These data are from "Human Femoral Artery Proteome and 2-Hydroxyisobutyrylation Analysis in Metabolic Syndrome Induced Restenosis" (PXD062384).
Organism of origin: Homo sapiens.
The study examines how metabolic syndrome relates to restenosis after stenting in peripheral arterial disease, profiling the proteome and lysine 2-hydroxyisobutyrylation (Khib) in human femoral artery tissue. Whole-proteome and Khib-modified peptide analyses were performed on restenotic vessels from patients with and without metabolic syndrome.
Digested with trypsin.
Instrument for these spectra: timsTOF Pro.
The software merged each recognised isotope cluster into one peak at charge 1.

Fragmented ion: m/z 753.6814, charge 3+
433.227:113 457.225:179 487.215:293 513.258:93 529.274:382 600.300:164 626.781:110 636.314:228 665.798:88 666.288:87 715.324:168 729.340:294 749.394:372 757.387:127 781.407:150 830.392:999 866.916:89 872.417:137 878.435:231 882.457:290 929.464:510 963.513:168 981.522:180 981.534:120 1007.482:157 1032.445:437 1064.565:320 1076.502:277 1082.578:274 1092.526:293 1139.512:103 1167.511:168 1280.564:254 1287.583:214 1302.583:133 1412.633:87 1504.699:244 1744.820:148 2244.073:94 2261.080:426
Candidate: VHSPSGALEEC[Carbamidomethyl]YVTEIDQD[Dehydrated]K (weak); VHSPSGALEEC[Carbamidomethyl]YVTEID[Dehydrated]QDK (weak)
Species: Homo sapiens
Interpreted peaks under the best match:
m/z 487.22: y(4)
m/z 600.30: y(5)
m/z 626.78: y(10)^2+
m/z 636.31: b(7)
m/z 665.80: b(12)^2+
m/z 715.32: b(13)^2+
m/z 729.34: y(6)
m/z 749.39: b(8)
m/z 830.39: y(7)
m/z 878.44: b(9)
m/z 929.46: y(8)
m/z 1007.48: b(10)
m/z 1092.53: y(9)
m/z 1139.51: a(11)
m/z 1167.51: b(11)